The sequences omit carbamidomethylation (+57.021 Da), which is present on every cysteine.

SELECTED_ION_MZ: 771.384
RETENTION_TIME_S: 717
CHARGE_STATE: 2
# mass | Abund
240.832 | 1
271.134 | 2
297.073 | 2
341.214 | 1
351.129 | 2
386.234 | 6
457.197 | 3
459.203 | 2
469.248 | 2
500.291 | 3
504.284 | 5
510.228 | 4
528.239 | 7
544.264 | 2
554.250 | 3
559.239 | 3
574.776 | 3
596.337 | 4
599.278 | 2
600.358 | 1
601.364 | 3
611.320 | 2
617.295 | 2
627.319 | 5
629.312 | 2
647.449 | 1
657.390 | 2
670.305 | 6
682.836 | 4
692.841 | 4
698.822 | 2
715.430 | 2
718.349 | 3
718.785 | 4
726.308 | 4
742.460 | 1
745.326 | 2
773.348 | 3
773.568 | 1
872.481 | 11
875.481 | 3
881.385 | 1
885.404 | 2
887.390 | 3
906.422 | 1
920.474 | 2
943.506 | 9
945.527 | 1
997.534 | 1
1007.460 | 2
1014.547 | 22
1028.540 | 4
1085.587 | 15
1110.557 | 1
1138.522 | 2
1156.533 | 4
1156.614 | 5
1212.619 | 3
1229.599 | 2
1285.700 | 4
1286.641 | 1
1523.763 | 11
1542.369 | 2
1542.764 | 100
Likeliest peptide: EQQAAAASQGTIPAAK
Match confidence: 90%
Modifications: none
Molecular formula: C64H108N20O24
Monoisotopic mass: 1540.7845 Da
Intensity explained: 32%
Bonds covered: 8 of 15
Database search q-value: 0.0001
Neutral mass: 1540.753 Da
Order not shown by the fragments: E1-Q3, S8-Q9, T11-I12, P13-K16
Annotation:
* 386.234 = y4
* 600.358 = y6
* 657.390 = y7
* 872.481 = y9
* 943.506 = y10
* 1014.547 = y11
* 1085.587 = y12
* 1156.614 = y13
* 457.197 = b4
* 528.239 = b5
* 599.278 = b6
* 670.305 = b7
* 885.404 = b9
* 1156.533 = b12
* 997.534 = y11-NH3
* 510.228 = b5-H2O
* 1138.522 = b12-H2O

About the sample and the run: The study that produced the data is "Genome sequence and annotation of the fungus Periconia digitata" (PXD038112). Sampled organism(s): Periconia digitata. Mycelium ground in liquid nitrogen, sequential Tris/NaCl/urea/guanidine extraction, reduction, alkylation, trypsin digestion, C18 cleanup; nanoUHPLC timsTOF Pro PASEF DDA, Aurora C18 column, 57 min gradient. Experimental condition: strain: Y3 (CNCM I-4278); material: mycelium. Proteolysis: trypsin. MS instrument: timsTOF Pro.